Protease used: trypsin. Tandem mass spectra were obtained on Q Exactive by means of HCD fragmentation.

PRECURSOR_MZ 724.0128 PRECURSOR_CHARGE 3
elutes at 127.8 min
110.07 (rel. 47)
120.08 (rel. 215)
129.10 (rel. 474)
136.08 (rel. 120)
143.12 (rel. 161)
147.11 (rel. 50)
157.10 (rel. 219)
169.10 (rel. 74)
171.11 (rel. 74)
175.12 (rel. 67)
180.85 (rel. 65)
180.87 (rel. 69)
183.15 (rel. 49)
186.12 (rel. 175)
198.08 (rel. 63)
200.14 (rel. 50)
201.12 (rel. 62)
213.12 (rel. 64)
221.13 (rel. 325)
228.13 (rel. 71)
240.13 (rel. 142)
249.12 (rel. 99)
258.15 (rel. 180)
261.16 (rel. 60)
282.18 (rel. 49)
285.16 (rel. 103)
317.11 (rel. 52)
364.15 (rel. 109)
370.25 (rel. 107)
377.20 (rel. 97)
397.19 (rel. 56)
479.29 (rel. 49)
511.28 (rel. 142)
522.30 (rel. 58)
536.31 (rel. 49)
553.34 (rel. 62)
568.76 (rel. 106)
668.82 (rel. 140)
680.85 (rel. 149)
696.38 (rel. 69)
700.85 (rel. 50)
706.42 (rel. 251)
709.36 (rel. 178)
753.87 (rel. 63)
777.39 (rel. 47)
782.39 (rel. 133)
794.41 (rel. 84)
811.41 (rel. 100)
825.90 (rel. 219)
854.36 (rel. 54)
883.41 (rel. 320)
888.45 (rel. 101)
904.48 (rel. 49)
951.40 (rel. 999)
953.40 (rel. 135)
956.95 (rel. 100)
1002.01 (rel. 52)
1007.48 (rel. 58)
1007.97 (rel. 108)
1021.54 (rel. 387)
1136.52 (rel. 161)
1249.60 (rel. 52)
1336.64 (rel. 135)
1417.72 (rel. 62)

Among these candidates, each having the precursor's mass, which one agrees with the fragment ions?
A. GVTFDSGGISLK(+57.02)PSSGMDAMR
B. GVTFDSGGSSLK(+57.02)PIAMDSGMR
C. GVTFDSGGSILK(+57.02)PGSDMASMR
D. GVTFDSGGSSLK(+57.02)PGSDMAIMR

Pick A, GVTFDSGGISLK(+57.02)PSSGMDAMR. The number of matched b and y ions is 17 for A, 9 for B, 14 for C and 9 for D.

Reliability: 0.90
Matched peaks: 120.08: imm F, 129.10: a2, 143.12: internal-GI-CO, 157.10: b2, 171.11: internal-GI, 175.12: y1, 201.12: internal-VT, 221.13: internal-TF-CO, 228.13: internal-GGI, 240.13: b3-H2O, 249.12: internal-TF, 258.15: b3, 317.11: internal-DSGG, 364.15: internal-TFD, 377.20: y3, 568.76: y10^2, 668.82: y12^2, 753.87: y14^2, 782.39: y15^2, 825.90: y16^2, 854.36: y8, 883.41: y17^2, 951.40: y9, 956.95: y18^2, 1007.48: y19^2, 1007.97: y19^2 13C, 1136.52: y10, 1249.60: y11, 1336.64: y12